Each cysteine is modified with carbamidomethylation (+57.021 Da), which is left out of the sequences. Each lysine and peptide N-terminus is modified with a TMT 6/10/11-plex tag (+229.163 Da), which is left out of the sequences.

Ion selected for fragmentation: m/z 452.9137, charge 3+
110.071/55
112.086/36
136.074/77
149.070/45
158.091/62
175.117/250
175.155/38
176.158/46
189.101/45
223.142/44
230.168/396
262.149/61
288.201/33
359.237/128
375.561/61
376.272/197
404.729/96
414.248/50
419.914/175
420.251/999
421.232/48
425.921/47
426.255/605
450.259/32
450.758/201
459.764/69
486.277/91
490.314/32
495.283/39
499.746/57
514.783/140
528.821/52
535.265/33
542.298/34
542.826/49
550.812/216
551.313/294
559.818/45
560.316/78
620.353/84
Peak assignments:
ion	m/z
y1 +R	175.12
y2 +I	288.20
y3 +A	359.24
b4²⁺	499.75
b5²⁺ +A	535.27
y1-NH3	158.09
b4-H3PO4²⁺	450.76
b5-H3PO4²⁺	486.28
precursor-H3PO4³⁺	420.25
imm R-NH3	112.09
intact tag	230.17
Hits:
#1 EKS[+79.9663]DAIR - very likely, 90%
PTMs: phosphorylation on S3; Calculated mass: 1355.7216 Da; Bonds covered: 3 of 6; Organism: Clostridium acetobutylicum; Order not shown by the fragments: E1-D4

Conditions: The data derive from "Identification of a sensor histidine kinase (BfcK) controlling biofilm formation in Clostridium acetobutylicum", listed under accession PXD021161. Species sampled: Clostridium acetobutylicum. Phosphoproteomic comparison of Clostridium acetobutylicum strains, including a histidine kinase (bfcK) disruptant that loses biofilm formation, grown in P2 medium. Cells were sampled at 12 h (exponential) and 36 h (solventogenesis) and analysed by TMT-labelled proteomics and phosphoproteomics. Recorded for this sample: medium: P2 fermentation medium. Digestion enzyme: trypsin. The mass spectrometer used was Q Exactive, with HCD as the fragmentation method.